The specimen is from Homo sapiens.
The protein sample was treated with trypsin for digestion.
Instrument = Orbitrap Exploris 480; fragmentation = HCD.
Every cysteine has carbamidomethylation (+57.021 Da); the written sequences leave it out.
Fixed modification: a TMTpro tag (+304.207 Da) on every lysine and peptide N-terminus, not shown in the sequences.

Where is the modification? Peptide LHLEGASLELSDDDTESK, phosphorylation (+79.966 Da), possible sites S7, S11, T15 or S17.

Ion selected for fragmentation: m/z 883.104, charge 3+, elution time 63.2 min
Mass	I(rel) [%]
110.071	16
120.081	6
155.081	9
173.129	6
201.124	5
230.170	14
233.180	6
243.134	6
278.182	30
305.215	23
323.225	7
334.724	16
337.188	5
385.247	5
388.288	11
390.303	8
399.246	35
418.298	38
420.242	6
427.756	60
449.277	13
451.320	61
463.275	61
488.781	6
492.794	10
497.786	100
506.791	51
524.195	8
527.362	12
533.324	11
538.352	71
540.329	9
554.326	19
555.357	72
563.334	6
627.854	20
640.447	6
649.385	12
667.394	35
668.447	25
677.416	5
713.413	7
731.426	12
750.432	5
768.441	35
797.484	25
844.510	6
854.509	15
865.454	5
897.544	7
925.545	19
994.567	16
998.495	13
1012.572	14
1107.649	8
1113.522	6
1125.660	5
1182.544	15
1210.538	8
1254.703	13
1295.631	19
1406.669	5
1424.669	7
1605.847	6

The site turns out to be S11: LHLEGASLELS[Phospho]DDDTESK. Localization to S11 is in line with b7^2+ at 506.791, b9^2+ at 627.854 and b7 at 1012.572; localization to S7 is not. On the basis of y4 at 768.441, y6 at 998.495 and y7 at 1113.522, the site that fits is S11, not T15. On the basis of y2 at 538.352, y3 at 667.394 and y4 at 768.441, the site that fits is S11, not S17.

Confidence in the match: 0.99
Interpreted peaks: y1 = 451.32; y2 = 538.35; y3 = 667.39; y4 = 768.44; y6 = 998.50; y7 = 1113.52; b1 = 418.30; b2 = 555.36; b2^2+ = 278.18; b3 = 668.45; b3^2+ = 334.72; b4 = 797.48; b4^2+ = 399.25; b5 = 854.51; b5^2+ = 427.76; b6 = 925.55; b6^2+ = 463.28; b7 = 1012.57; b7^2+ = 506.79; b8 = 1125.66; b8^2+ = 563.33; b9 = 1254.70; b9^2+ = 627.85; y3-H2O = 649.39; y4-H2O = 750.43; y5-H2O = 865.45; y8-H3PO4 = 1182.54; y9-H3PO4 = 1295.63; y10-H3PO4 = 1424.67; b7-H2O = 994.57; b7-H2O^2+ = 497.79; b8-H2O = 1107.65; b8-H2O^2+ = 554.33; a1 = 390.30; a2 = 527.36; a3 = 640.45; a6 = 897.54; internal-SL-CO = 173.13; internal-SL = 201.12; internal-LE = 243.13; immonium H = 110.07; tag ion = 305.22